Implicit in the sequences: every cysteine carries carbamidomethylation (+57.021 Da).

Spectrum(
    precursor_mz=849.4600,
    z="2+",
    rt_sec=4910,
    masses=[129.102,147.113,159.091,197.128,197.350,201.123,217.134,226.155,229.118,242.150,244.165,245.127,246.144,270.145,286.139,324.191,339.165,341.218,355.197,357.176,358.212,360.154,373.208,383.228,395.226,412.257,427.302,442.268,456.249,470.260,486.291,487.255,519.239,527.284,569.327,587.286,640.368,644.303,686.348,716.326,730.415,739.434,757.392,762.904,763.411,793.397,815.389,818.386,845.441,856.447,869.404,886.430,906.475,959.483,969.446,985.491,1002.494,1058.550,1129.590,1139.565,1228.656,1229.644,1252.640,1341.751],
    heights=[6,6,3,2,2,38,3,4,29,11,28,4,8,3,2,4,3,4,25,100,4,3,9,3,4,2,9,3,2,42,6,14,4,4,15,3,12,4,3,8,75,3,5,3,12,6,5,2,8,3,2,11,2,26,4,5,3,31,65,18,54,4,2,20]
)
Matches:
1. DIQIVAVNDPFIEPK, probability 0.99
Elemental formula: C78H124N18O24
Monoisotopic mass: 1696.9036 Da
From protein: Glyceraldehyde-3-phosphate dehydrogenase (GPD, Q8WZN0)
Location: 26-40
Protein's organism: Sordaria macrospora
Precursor neutral mass: 1696.905 Da
Peptide ends: one end was not made by the enzyme
Matched peaks:
m/z 129.10: y1-H2O
m/z 147.11: y1
m/z 201.12: a2
m/z 217.13: PF-CO internal
m/z 226.16: y2-H2O
m/z 229.12: b2
m/z 242.15: IQ internal
m/z 244.17: y2
m/z 245.13: PF internal
m/z 339.17: b3-H2O
m/z 341.22: QIV internal
m/z 355.20: y3-H2O
m/z 357.18: b3
m/z 358.21: PFI internal
m/z 360.15: DPF internal
m/z 373.21: y3
m/z 412.26: QIVA internal
m/z 442.27: a4
m/z 470.26: b4
m/z 486.29: y4
m/z 487.26: PFIE internal
m/z 569.33: b5
m/z 640.37: b6
m/z 730.42: y6
m/z 739.43: b7
m/z 845.44: y7
m/z 959.48: y8
m/z 1058.55: y9
m/z 1129.59: y10
m/z 1228.66: y11
m/z 1341.75: y12

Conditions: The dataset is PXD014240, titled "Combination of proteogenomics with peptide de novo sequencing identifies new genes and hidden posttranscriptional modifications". The sample derives from Sordaria macrospora. Sample conditions: strain: R19027 (wild type); genotype: wild type; genome: PRJNA391581; material: mycelium; time: 7 days; medium: BMM liquid medium; method: trypsin digestion, pH 8. The enzyme used for digestion was trypsin.